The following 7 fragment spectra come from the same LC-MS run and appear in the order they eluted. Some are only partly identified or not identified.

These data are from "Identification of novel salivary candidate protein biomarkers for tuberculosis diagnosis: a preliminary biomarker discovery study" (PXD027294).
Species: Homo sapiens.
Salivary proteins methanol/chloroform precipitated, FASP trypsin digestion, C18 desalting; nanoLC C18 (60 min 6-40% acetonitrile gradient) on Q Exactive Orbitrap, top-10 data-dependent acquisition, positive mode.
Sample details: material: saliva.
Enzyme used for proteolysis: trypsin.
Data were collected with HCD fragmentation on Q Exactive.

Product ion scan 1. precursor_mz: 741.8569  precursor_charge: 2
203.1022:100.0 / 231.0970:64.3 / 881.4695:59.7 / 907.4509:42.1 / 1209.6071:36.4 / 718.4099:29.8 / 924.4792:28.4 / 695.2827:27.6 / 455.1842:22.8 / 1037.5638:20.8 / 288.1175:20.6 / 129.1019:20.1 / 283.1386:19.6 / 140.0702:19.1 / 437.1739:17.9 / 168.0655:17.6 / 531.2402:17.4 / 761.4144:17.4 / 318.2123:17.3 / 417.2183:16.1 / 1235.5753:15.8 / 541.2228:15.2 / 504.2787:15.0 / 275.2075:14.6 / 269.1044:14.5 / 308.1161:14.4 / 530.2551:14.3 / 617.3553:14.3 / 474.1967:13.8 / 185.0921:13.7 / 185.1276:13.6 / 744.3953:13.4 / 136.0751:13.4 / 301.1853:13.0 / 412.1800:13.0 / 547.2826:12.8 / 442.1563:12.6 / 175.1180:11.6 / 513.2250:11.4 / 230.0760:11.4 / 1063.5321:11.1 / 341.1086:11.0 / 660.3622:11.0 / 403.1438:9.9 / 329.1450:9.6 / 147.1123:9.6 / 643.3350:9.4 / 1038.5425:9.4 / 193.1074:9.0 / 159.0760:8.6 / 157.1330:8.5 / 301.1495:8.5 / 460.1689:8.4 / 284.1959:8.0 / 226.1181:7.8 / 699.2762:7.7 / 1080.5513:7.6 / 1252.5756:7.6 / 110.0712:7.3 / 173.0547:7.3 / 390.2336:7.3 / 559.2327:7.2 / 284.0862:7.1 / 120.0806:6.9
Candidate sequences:
  TEGDGVYTLNDK(carb)K [moderate, 80%]
  something else [very weak, 20%]
Labelled peaks: y1-H2O at 129.1019 | imm. Y at 136.0751 | y1 at 147.1123 | int GD at 173.0547 | a2 at 203.1022 | int ND at 230.0760 | b2 at 231.0970 | b3 at 288.1175 | y2-NH3 at 301.1853 | y2 at 318.2123 | int GDGV at 329.1450 | b4 at 403.1438 | b5-H2O at 442.1563 | b5 at 460.1689 | y4-NH3 at 530.2551 | a6 at 531.2402 | b6-H2O at 541.2228 | y4 at 547.2826 | b6 at 559.2327 | y5-NH3 at 643.3350 | y5 at 660.3622 | y6-NH3 at 744.3953 | y6 at 761.4144 | y7-NH3 at 907.4509 | y7 at 924.4792 | y9-NH3 at 1063.5321 | y9 at 1080.5513 | y11-NH3 at 1235.5753

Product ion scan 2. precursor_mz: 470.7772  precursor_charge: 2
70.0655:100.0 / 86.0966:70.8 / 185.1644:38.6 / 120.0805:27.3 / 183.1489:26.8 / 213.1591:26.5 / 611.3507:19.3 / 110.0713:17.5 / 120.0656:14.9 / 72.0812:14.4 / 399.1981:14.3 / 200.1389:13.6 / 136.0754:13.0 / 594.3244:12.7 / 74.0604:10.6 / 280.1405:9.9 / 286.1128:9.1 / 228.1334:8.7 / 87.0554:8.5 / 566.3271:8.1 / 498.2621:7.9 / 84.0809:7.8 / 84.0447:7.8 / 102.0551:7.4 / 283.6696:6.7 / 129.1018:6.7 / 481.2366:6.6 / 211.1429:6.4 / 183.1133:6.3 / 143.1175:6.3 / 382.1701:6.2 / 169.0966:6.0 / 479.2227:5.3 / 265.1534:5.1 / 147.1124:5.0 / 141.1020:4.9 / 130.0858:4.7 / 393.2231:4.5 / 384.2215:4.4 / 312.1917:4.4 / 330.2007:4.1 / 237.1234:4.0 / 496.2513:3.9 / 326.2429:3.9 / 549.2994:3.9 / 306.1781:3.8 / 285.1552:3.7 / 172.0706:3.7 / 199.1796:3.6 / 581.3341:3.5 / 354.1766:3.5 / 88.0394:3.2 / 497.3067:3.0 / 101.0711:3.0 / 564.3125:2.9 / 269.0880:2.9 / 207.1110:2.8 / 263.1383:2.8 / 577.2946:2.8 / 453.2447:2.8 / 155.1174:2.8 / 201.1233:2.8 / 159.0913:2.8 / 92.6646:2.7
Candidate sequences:
  LVINGNPIT [strong, 95%]
Molecular formula: C42H73N11O13
Labelled peaks: imm. P at 70.0655 | imm. V at 72.0812 | imm. T at 74.0604 | imm. L/I at 86.0966 | imm. N at 87.0554 | y1-H2O at 102.0551 | y1 at 120.0656 | int NG at 172.0706 | int PI-CO at 183.1489 | a2 at 185.1644 | int IN-CO at 200.1389 | int PI at 211.1429 | b2 at 213.1591 | int IN at 228.1334 | int ING at 285.1552 | int NGN at 286.1128 | y3-H2O at 312.1917 | b3 at 326.2429 | y3 at 330.2007 | int VING at 384.2215 | int INGN at 399.1981 | b5 at 497.3067 | b6-NH3 at 594.3244 | b6 at 611.3507

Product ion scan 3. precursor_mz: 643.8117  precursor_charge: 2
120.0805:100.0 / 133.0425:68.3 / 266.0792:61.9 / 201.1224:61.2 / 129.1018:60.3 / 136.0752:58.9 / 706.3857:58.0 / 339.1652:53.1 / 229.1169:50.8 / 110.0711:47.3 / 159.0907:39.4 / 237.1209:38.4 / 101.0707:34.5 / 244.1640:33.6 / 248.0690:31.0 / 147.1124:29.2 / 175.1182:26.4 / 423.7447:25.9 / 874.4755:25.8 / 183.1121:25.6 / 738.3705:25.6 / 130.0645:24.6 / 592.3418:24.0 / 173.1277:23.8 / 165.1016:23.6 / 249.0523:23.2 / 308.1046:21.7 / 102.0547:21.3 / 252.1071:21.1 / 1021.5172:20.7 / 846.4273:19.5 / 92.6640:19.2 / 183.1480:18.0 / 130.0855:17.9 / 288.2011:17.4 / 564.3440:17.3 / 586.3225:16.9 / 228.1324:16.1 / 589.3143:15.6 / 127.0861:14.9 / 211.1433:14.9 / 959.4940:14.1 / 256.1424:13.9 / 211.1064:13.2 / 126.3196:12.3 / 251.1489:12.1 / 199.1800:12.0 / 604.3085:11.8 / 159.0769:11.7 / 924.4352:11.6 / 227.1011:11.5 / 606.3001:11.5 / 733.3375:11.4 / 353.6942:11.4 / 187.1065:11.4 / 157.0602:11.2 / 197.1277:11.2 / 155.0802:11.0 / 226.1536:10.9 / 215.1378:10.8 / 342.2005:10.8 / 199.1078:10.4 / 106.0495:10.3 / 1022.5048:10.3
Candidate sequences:
  VELLHNPAFC(cam)S [very strong, 99%]
Molecular formula: C57H87N15O17S
Labelled peaks: imm. E at 102.0547 | y1 at 106.0495 | imm. H at 110.0711 | imm. F at 120.0805 | imm. C(cam) at 133.0425 | a2 at 201.1224 | b2-H2O at 211.1064 | b2 at 229.1169 | y2-H2O at 248.0690 | y2 at 266.0792 | b3 at 342.2005 | b6 2+ at 353.6942 | a5 at 564.3440 | b5 at 592.3418 | b6 at 706.3857 | b8 at 874.4755

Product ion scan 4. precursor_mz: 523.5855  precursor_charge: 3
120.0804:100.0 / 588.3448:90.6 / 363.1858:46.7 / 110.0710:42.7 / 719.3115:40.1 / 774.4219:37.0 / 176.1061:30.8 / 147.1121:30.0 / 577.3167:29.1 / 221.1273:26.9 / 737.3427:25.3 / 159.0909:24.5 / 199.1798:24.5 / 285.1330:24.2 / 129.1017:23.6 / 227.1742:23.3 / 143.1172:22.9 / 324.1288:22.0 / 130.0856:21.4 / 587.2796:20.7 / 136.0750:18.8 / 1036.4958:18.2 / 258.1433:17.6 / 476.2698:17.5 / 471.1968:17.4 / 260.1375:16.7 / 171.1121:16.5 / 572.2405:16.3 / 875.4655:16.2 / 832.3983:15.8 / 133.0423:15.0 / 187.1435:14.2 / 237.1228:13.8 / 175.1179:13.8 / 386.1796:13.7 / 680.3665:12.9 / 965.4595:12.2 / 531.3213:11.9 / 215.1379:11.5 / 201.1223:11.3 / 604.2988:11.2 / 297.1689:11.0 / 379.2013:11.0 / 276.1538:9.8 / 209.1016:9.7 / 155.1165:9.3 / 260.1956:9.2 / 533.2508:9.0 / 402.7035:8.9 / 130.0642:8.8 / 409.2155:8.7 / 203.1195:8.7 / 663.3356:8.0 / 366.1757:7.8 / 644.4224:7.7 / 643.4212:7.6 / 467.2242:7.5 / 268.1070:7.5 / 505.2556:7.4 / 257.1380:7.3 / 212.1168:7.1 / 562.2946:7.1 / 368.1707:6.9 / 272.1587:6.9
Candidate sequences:
  FTFHADIC(cam)TLSEK [very strong, 99%]
Molecular formula: C70H105N17O22S
Labelled peaks: imm. H at 110.0710 | imm. F at 120.0804 | y1-H2O at 129.1017 | y1-NH3 at 130.0856 | imm. C(cam) at 133.0423 | y1 at 147.1121 | int TL-CO at 187.1435 | int LS at 201.1223 | int HA at 209.1016 | int TL at 215.1379 | a2 at 221.1273 | int FH-CO at 257.1380 | y2-H2O at 258.1433 | y2 at 276.1538 | int FH at 285.1330 | int HAD at 324.1288 | y3 at 363.1858 | int TFH-H2O at 368.1707 | int TFH at 386.1796 | int FHAD at 471.1968 | y4 at 476.2698 | a4 at 505.2556 | b4 at 533.2508 | y5 at 577.3167 | y10 2+ at 587.2796 | b6 at 719.3115 | y6 at 737.3427 | b7 at 832.3983 | y8 at 965.4595 | y9 at 1036.4958

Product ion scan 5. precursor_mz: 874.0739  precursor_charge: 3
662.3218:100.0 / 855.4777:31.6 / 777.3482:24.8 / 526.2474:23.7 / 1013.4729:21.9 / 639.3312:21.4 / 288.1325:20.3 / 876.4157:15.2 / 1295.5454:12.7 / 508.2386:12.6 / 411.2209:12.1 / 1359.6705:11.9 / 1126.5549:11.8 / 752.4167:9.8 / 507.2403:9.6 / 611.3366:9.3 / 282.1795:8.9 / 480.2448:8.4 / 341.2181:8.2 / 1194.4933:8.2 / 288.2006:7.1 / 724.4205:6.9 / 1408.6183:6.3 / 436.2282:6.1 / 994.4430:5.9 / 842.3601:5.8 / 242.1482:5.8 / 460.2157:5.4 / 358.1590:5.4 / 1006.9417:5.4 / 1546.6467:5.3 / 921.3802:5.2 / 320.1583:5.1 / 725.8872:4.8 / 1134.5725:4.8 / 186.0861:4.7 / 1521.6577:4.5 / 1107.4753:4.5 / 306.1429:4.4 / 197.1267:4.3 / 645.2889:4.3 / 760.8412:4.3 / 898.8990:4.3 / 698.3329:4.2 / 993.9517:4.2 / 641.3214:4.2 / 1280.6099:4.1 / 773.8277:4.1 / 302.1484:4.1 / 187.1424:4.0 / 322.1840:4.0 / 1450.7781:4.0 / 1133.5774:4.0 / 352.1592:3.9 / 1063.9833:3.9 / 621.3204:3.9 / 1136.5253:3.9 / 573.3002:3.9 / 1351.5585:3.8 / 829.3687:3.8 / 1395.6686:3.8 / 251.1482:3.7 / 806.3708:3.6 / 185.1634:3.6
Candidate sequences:
  GTFSQLSELHC(triox)DKLHVDPENFR [strong, 85%]
  something else [very weak, 15%]
Molecular formula: C112H170N32O39S
Labelled peaks: int QL at 242.1482 | int LH at 251.1482 | b3-H2O at 288.1325 | b3 at 306.1429 | y2 at 322.1840 | int HVD at 352.1592 | y3 at 436.2282 | y8 2+ at 507.2403 | y5-NH3 at 645.2889 | y5 at 662.3218 | y12 2+ at 760.8412 | y6 at 777.3482 | y13 2+ at 829.3687 | y7 at 876.4157 | y16 2+ at 993.9517 | y8 at 1013.4729 | y9 at 1126.5549

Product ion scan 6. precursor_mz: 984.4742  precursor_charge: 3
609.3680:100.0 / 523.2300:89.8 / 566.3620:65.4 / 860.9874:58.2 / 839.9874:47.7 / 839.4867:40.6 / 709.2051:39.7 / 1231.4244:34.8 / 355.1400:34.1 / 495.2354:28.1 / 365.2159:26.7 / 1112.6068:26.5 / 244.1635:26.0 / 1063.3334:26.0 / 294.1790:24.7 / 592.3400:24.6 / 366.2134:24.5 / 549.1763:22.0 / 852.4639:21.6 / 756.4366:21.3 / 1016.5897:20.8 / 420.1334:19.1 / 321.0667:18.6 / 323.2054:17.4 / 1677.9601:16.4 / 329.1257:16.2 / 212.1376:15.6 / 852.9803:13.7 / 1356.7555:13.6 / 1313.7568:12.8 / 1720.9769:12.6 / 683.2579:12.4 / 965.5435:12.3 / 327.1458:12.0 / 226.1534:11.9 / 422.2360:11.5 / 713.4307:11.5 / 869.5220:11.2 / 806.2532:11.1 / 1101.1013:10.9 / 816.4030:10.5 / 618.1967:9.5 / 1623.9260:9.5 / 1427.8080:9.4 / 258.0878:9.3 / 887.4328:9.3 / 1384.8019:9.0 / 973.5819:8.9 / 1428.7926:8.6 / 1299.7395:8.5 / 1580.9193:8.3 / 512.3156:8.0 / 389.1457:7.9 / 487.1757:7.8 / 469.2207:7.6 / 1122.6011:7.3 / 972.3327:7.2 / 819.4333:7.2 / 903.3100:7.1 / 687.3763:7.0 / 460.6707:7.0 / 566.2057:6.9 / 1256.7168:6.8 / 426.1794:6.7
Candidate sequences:
  C(cam)C(cam)VEC(cam)PPC(cam)PAPPVAGPSVFLFPPK(carb)PK [strong, 90%]
Molecular formula: C133H203N33O35S4
Labelled peaks: y2-H2O at 226.1534 | y2 at 244.1635 | int C(cam)P at 258.0878 | int PPV at 294.1790 | b2 at 321.0667 | int C(cam)PA at 329.1257 | int C(cam)PP at 355.1400 | int APPV at 365.2159 | int PPK(carb) at 366.2134 | int C(cam)VE at 389.1457 | b3 at 420.1334 | int PPVAG at 422.2360 | int PC(cam)PA at 426.1794 | y4 at 512.3156 | int PPC(cam)PA at 523.2300 | b4 at 549.1763 | y5-NH3 at 592.3400 | y5 at 609.3680 | b5 at 709.2051 | y6 at 756.4366 | b6 at 806.2532 | y16-NH3 2+ at 852.4639 | y16 2+ at 860.9874 | y7 at 869.5220 | b7 at 903.3100 | y8 at 1016.5897 | b8 at 1063.3334 | b10 at 1231.4244 | y11 at 1299.7395 | y12 at 1356.7555 | y13 at 1427.8080 | y15 at 1623.9260 | y16 at 1720.9769

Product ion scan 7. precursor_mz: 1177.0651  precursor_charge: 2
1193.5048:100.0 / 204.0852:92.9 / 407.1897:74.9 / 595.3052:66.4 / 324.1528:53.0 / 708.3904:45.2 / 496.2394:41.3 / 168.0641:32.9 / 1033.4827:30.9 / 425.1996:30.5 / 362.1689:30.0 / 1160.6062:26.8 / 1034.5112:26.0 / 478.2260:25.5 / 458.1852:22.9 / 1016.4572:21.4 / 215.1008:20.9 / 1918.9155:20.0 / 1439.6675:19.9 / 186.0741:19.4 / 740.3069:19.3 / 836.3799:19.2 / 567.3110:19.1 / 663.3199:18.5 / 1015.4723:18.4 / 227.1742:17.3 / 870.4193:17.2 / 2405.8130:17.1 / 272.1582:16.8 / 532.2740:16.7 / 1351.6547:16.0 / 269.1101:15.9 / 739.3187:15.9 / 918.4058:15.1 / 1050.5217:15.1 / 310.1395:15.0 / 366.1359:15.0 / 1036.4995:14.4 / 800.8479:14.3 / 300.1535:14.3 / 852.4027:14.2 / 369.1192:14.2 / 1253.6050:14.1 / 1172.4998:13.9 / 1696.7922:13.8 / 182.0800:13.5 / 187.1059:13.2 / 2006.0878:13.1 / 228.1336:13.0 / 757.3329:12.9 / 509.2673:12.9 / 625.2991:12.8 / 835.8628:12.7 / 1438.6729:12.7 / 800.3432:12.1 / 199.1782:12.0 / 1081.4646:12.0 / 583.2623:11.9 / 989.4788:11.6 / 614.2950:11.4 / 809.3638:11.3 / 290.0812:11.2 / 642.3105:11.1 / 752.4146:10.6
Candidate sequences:
  EGILNDDIYC(cam)PPETAVLLASY [strong, 90%]
Molecular formula: C105H161N23O36S
Labelled peaks: y1 at 182.0800 | y2 at 269.1101 | a3 at 272.1582 | b3 at 300.1535 | int PPE at 324.1528 | int PPET at 425.1996 | int LNDD at 458.1852 | int PPETA at 496.2394 | b5-H2O at 509.2673 | int PPETAV at 595.3052 | b6 at 642.3105 | b7-H2O at 739.3187 | b7-NH3 at 740.3069 | b7 at 757.3329 | b8-H2O at 852.4027 | b8 at 870.4193 | b9-H2O at 1015.4723 | b9-NH3 at 1016.4572 | b9 at 1033.4827 | y11 at 1160.6062 | b10 at 1193.5048